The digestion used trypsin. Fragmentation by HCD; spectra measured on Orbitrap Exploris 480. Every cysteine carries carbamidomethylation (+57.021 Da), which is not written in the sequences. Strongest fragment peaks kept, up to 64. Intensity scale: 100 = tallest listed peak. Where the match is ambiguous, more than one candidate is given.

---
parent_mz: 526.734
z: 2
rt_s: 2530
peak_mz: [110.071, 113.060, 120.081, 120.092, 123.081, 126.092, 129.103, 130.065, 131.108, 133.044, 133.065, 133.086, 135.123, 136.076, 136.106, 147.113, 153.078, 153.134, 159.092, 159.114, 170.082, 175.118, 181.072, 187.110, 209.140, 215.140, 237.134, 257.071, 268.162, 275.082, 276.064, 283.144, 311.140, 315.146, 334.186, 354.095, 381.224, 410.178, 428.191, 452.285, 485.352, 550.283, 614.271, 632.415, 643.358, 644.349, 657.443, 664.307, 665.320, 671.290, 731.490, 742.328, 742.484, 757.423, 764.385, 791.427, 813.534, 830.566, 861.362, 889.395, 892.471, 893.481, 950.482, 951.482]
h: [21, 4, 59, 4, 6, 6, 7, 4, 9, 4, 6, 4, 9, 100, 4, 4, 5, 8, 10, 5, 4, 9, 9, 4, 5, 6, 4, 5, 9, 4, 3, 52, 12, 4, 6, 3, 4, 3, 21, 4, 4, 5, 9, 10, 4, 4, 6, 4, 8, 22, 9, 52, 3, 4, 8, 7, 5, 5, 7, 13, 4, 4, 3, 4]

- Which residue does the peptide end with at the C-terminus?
  Lysine [K].

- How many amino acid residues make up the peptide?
  Residue count: 8.

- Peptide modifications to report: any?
  Yes. What should be reported: a heavy SILAC label on K8.

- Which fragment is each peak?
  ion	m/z
y_1+	153.134
y_2+	268.162
y_3+	428.191
y_4+	614.271
y_5+	671.290
y_6+	742.328
y_7+	889.395
b_2+	311.140
y_1-H2O+	135.123
y_1-NH3+	136.106
y_3-H2O+	410.178
a_2+	283.144
internal CD	276.064
internal AGW	315.146
immonium F	120.081
immonium C(cam)	133.044
immonium Y	136.076
immonium W	159.092

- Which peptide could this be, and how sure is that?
  YFAGWCDK(+6)
Confidence in the match: almost certain, 99%
Other candidates: none close

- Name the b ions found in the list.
  b2.

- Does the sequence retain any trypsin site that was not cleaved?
  Missed sites: 0.